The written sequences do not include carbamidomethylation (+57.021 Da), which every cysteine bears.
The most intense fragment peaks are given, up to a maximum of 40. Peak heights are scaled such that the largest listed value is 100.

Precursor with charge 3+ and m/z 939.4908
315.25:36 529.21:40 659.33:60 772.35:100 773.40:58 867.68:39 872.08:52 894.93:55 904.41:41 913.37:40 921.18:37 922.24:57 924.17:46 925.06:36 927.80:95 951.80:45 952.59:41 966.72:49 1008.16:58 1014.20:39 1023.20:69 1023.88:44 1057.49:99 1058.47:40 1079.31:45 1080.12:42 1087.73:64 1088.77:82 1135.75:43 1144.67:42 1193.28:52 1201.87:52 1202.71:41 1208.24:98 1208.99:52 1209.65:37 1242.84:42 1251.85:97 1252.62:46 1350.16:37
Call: STLITDGNSPINLFNTAN(deam)GIIGGMVPAK
Reliability: low, 55%
Marked peaks:
y3 315.25
y7 659.33
y8 772.35
y11 1057.49
y20 2+ 1008.16
b19 2+ 966.72
b20 2+ 1023.20
b21 2+ 1079.31
b25 2+ 1251.85
b20-H2O 2+ 1014.20
y24 2+ or b24 2+ 1201.87
y8 13C 773.40
y11 13C 1058.47

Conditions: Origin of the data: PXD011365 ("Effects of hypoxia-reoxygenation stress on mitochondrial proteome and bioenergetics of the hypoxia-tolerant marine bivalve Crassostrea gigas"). The sample is from Magallana gigas. The sample: material: gill mitochondria; extract: phosphoprotein-enriched mitochondrial proteins. The protease here was trypsin. Fragment m/z values are accurate only to about 0.5.